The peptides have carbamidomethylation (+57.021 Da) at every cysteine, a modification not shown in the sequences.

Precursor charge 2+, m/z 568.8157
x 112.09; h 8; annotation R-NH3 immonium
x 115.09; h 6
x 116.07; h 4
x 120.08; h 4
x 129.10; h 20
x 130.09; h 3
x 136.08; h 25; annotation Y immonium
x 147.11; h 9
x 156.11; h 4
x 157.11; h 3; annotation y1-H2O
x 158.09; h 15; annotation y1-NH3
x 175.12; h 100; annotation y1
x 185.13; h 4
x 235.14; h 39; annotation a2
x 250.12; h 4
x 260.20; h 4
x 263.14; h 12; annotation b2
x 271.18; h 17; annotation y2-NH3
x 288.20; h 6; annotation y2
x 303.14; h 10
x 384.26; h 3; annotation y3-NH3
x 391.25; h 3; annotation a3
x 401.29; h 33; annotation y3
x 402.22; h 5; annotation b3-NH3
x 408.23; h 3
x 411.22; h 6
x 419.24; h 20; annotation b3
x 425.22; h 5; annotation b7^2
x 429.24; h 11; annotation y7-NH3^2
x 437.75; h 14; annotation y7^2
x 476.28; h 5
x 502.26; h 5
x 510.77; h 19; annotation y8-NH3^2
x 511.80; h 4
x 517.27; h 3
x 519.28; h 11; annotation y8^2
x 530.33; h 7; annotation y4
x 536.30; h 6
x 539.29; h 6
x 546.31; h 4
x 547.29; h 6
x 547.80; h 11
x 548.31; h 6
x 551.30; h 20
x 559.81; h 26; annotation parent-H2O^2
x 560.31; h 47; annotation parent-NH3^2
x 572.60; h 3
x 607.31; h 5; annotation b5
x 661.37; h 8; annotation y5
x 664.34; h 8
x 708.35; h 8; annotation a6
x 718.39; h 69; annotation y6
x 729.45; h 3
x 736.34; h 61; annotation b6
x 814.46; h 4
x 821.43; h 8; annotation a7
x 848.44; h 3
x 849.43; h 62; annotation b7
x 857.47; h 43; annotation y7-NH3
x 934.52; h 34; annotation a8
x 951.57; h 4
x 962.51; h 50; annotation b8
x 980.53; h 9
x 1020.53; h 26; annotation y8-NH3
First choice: VYRGMELLR (prob. 0.99)
Mods: none
Molecular formula: C50H85N15O13S
Theoretical neutral mass: 1135.6172 Da
Precursor mass error: -0.3 ppm
Explained intensity: 81%
Order not fixed by the main ion series: none

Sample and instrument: The sample: run type: standard. MS/MS fragmentation: HCD. Origin: chemical peptide synthesis.